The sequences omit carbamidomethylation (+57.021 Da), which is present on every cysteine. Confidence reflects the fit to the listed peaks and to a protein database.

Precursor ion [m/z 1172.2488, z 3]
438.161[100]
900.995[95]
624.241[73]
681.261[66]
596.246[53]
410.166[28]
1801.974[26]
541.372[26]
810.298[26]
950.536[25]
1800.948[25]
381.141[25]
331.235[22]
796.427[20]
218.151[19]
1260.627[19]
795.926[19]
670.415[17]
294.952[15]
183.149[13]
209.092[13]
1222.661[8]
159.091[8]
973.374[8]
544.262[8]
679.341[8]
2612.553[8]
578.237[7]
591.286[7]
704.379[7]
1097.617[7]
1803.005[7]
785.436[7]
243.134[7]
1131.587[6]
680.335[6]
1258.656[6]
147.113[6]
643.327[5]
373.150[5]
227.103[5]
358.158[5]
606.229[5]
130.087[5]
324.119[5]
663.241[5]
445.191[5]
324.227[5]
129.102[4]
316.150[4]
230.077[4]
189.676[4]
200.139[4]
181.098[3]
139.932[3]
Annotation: 147.113 y1; 218.151 y2; 331.235 y3; 541.372 y5; 670.415 y6; 785.436 y7; 1097.617 y10; 795.926 y15++; 900.995 y17++; 950.536 y18++; 209.092 b2; 324.119 b3; 381.141 b4; 438.161 b5; 624.241 b6; 681.261 b7; 810.298 b8; 973.374 b9; 129.102 y1-H2O; 130.087 y1-NH3; 200.139 y2-H2O; 606.229 b6-H2O; 181.098 a2; 410.166 a5; 596.246 a6; 227.103 int. EP; 230.077 int. DGG; 243.134 int. LE; 316.150 int. SDL; 324.227 int. PII; 358.158 int. DLE; 373.150 int. WGE; 445.191 int. SDLE; 591.286 int. PIGGEH; 159.091 W immonium; 796.427 y15++ 13C
Call: (pyro)-QPDGGWGEYVSDLEVVPIGGEHIQAIDEPIIAK
Confidence: 99%
Mods: cyclisation to pyroglutamate on the N-terminus | Chemical formula: C159H240N38O52 | Calculated monoisotopic mass: 3513.7304 Da | Precursor mass error: -1.7 ppm | Share of listed intensity explained: 80% | Bond coverage: 18 of 32 | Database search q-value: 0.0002 | Protein match: Polyketide synthase Pks13 (pks13, I6X8D2) | Species: Mycobacterium tuberculosis | Observed mass: 3513.725 Da

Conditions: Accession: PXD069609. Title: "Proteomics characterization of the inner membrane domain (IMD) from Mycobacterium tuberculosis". Species of origin: Mycobacterium tuberculosis TBR27. Recorded for this sample: material: inner membrane domain fraction; medium: Middlebrook 7H9 with OADC. Proteins were cut into peptides with trypsin. Data were collected on Q Exactive.